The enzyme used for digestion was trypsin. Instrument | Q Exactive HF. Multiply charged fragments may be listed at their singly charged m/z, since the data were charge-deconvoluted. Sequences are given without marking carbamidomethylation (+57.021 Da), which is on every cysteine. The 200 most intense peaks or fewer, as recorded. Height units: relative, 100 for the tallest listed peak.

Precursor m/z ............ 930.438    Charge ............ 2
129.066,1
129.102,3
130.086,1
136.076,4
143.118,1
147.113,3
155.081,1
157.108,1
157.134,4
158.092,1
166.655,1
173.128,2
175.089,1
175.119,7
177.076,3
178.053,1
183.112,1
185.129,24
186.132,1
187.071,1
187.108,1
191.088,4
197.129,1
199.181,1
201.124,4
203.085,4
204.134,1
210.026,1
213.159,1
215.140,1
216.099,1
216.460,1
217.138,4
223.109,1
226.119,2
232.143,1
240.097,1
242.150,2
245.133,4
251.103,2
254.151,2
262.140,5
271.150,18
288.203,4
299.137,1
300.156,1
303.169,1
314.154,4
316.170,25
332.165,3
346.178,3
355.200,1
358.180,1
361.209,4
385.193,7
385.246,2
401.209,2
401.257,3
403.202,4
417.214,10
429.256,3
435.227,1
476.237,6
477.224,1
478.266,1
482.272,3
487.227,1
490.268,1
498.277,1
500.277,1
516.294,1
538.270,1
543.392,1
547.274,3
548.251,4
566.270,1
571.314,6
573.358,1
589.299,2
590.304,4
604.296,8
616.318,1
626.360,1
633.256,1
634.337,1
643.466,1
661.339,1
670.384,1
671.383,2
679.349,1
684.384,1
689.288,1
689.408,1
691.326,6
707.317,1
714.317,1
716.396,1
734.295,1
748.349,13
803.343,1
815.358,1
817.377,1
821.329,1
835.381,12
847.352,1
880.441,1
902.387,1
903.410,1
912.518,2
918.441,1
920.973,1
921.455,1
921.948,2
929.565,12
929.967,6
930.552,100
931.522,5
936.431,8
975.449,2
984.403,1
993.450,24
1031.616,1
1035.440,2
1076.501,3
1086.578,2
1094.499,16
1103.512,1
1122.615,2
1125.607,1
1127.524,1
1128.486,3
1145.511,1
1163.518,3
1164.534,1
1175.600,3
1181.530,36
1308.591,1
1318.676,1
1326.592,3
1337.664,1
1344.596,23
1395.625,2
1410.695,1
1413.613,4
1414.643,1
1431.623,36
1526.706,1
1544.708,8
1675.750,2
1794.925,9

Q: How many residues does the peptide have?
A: A total of 19 residues.

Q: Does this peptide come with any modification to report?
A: No.

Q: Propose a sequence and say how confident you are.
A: IAMLSYSTGTSGSGADVDK
Estimated probability: 0.99

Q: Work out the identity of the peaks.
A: 1431.62 y15, 1181.53 y13, 316.17 b3, 185.13 b2, 993.45 y11, 1344.60 y14, 1094.50 y12, 748.35 y8, 835.38 y9, 604.30 y6, 1544.71 y16, 936.43 y10, 691.33 y7, 476.24 y4, 262.14 y2, 136.08 immonium Y, 217.14 internal ML-CO, 1413.61 y15-H2O, 361.21 y3, 403.20 internal AMLS, 157.13 a2, 203.09 internal AM, 245.13 internal ML, 314.15 internal MLS-H2O, 201.12 internal LS, 547.27 y5, 129.10 y1-H2O, 332.17 internal MLS, 1163.52 y13-H2O, 1326.59 y14-H2O, 147.11 y1, 401.26 a4, 429.26 b4, 975.45 y11-H2O, 173.13 internal LS-CO, 251.10 internal SY, 1675.75 y17, 175.09 internal AM-CO, 223.11 internal SY-CO, 707.32 y15-H2O^2, 498.28 b5-H2O, 679.35 b6, 130.09 y1-NH3, 1526.71 y16-H2O, 661.34 b6-H2O, 186.13 b2+i, 817.38 y9-H2O, 216.10 internal SGA, 187.07 internal AD, 183.11 internal LS-H2O, 129.07 internal GA

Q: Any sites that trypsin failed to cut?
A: No.

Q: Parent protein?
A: Phosphate acetyltransferase (pta, A0ABY3YY03), residues 562 to 580.

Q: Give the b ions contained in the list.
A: b2, b3, b4 and b6.

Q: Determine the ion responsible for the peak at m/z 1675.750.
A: m/z: 1675.750 | Ion: y17 | Description: the last 17 residues (MLSYSTGTSGSGADVDK), charge 1+